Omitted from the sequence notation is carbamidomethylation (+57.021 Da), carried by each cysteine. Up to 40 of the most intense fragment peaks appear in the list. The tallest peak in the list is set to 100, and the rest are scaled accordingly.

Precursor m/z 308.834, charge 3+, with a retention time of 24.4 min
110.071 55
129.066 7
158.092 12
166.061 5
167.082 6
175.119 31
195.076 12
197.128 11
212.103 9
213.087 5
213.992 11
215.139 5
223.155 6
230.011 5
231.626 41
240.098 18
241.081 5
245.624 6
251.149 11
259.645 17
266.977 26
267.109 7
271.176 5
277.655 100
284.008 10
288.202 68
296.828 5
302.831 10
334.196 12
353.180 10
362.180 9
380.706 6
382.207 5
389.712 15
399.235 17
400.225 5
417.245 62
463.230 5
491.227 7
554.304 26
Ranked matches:
  QEIHELR (firm, 99%)
Modified residues: none
Chemical formula: C39H65N13O13
Calculated monoisotopic mass: 923.4825 Da
Share of listed intensity explained: 70%
Source protein: Epidermal growth factor-like protein 8 (EGFL8, Q99944)
Order taken from the database: Q1-E2
Explained peaks:
110.071 55 immonium H
129.066 7 ?
158.092 12 y_1-NH3
166.061 5 ?
167.082 6 ?
175.119 31 y_1
195.076 12 ?
197.128 11 ?
212.103 9 ?
213.087 5 ?
213.992 11 ?
215.139 5 ?
223.155 6 internal IH-CO
230.011 5 ?
231.626 41 ?
240.098 18 b_2-H2O
241.081 5 b_2-NH3
245.624 6 b_4-H2O^2
251.149 11 internal IH
259.645 17 ?
266.977 26 ?
267.109 7 internal HE
271.176 5 y_2-NH3
277.655 100 y_4^2
284.008 10 ?
288.202 68 y_2
296.828 5 ?
302.831 10 prec-H2O^3
334.196 12 y_5^2
353.180 10 b_3-H2O
362.180 9 ?
380.706 6 ?
382.207 5 ?
389.712 15 y_6-H2O^2
399.235 17 y_3-H2O
400.225 5 ?
417.245 62 y_3
463.230 5 ?
491.227 7 b_4-NH3
554.304 26 y_4

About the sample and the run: The sample was sourced from Homo sapiens. Enzyme used for proteolysis: trypsin. Frag. method: HCD.